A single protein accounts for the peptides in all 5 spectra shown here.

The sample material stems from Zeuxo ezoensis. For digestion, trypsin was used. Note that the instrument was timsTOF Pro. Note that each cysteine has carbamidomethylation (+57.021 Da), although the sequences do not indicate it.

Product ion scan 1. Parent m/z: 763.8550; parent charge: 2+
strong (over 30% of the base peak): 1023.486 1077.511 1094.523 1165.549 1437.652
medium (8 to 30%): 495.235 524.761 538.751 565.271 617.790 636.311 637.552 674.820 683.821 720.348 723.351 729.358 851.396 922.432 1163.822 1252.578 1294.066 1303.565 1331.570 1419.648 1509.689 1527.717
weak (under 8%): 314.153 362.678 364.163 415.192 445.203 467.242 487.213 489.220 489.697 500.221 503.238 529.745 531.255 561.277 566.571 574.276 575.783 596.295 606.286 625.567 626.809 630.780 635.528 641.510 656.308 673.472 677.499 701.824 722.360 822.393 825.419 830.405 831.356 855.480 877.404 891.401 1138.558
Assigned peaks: 891.401: y_10, 720.348: y_15^2, 565.271: b_5, 636.311: b_6 +A, 723.351: b_7 +S, 851.396: b_8 +Q, 922.432: b_9 +A, 1023.486: b_10 +T, 1094.523: b_11 +A, 1165.549: b_12 +A, 1252.578: b_13 +S, 626.809: b_13^2, 683.821: b_14^2 +N, 1437.652: b_15 +A, 415.192: y_5-H2O, 487.213: y_6-NH3, 503.238: b_10-H2O^2, 1077.511: b_11-NH3, 538.751: b_11-H2O^2, 574.276: b_12-H2O^2, 617.790: b_13-H2O^2, 674.820: b_14-H2O^2, 1419.648: b_15-H2O
Candidate: SRAYSASQATAASNAA
Certainty: very strong, 99%

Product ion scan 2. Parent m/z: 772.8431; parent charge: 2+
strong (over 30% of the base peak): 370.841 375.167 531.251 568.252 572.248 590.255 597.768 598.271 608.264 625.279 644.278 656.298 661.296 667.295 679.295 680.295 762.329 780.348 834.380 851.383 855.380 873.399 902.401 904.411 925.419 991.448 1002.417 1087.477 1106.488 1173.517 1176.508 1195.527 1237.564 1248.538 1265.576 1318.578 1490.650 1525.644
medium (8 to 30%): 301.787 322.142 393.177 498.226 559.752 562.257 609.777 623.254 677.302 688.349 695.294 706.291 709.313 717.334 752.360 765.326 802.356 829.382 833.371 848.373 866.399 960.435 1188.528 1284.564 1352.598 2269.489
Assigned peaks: 623.254: y_7, 765.326: y_9 +AA, 866.399: y_10 +T, 322.142: b_3 +AYS, 393.177: b_4 +A, 608.264: b_6 +SQ, 679.295: b_7 +A, 780.348: b_8 +T, 851.383: b_9 +A, 1265.576: b_14, 1352.598: b_15 +S, 848.373: y_10-H2O, 375.167: b_4-H2O, 590.255: b_6-H2O, 661.296: b_7-H2O, 762.329: b_8-H2O, 833.371: b_9-H2O, 904.411: b_10-H2O, 991.448: b_11-H2O, 1106.488: b_12-NH3, 1176.508: b_13-H2O, 1248.538: b_14-NH3
Candidate: AYSASQATAASNAASSS
Certainty: very strong, 99%

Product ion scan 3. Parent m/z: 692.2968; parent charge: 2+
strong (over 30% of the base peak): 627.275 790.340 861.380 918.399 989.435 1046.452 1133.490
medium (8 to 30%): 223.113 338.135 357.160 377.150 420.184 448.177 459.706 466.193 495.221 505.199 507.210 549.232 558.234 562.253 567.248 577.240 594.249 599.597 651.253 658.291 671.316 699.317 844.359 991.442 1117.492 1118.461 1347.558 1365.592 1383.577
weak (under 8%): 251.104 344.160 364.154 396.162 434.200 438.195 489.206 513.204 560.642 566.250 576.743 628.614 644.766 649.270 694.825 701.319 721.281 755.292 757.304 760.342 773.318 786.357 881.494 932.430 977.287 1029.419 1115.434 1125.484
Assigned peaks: 627.275: y_6, 790.340: y_7 +Y, 861.380: y_8 +A, 918.399: y_9 +G, 459.706: y_9^2, 989.435: y_10 +A, 495.221: y_10^2, 1046.452: y_11 +G, 1133.490: y_12 +S, 567.248: y_12^2, 251.104: b_2 +SY, 338.135: b_3 +S, 466.193: b_5 +GA, 594.249: b_7 +GA, 757.304: b_8 +Y, 773.318: y_7-NH3, 844.359: y_8-NH3, 1029.419: y_11-NH3, 558.234: y_12-H2O^2, 377.150: b_4-H2O, 448.177: b_5-H2O, 505.199: b_6-H2O, 438.195: a_5, 566.250: a_7, 1383.577: p, 434.200: internal YGNV
Candidate: SYSGAGAYGNVHSN
Certainty: very strong, 99%

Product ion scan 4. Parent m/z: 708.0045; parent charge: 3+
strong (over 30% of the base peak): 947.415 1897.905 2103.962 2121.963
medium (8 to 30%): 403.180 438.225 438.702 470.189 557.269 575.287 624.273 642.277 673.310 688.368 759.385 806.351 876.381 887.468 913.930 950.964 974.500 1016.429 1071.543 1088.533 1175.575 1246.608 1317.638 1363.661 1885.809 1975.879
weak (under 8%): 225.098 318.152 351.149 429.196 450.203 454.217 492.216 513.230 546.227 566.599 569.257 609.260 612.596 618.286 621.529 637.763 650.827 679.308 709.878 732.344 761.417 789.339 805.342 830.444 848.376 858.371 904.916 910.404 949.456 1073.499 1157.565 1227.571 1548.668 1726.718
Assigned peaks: 438.225: y_4, 575.287: y_5 +H, 688.368: y_6 +L, 830.444: y_8 +AA, 887.468: y_9 +G, 974.500: y_10 +S, 1088.533: y_11 +N, 1175.575: y_12 +S, 1246.608: y_13 +A, 1317.638: y_14 +A, 913.930: y_19^2, 1897.905: y_20 +A, 949.456: y_20^2, 225.098: b_2 +SH, 470.189: b_5 +ASS, 642.277: b_7 +AT, 805.342: b_8 +Y, 403.180: b_8^2, 876.381: b_9 +A, 438.702: b_9^2, 947.415: b_10 +A, 1975.879: b_21, 1157.565: y_12-H2O, 650.827: y_14-NH3^2, 732.344: y_15-NH3^2, 904.916: y_19-H2O^2, 624.273: b_7-H2O, 858.371: b_9-H2O, 1016.429: b_11-H2O, 609.260: b_13-H2O^2, 637.763: b_14-H2O^2
Candidate: SHASSATYAASNSGAALHGYAK
Certainty: very strong, 99%

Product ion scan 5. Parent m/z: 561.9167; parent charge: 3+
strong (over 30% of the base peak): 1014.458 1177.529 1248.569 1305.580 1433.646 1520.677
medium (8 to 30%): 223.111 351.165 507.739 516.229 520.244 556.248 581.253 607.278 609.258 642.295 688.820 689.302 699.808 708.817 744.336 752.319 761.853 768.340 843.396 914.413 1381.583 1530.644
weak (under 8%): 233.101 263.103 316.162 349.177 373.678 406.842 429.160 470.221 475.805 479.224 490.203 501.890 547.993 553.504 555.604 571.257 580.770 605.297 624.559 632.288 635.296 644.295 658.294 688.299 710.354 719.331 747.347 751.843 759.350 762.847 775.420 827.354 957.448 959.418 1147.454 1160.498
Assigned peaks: 520.244: y_5, 607.278: y_6 +S, 744.336: y_7 +H, 843.396: y_8 +V, 957.448: y_9 +N, 479.224: y_9^2, 1014.458: y_10 +G, 507.739: y_10^2, 1177.529: y_11 +Y, 1248.569: y_12 +A, 1305.580: y_13 +G, 688.820: y_14^2 +A, 1433.646: y_15 +G, 1520.677: y_16 +S, 470.221: y_9-H2O^2, 1160.498: y_11-NH3, 644.295: y_13-H2O^2, 708.817: y_15-NH3^2, 751.843: y_16-H2O^2, 752.319: y_16-NH3^2, 223.111: a_2, 556.248: p-NH3^3
Candidate: YSGAGAYGNVHSNSGSR
Certainty: very strong, 99%

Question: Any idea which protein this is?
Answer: Fibroin 2A (A0A8K1SRZ6).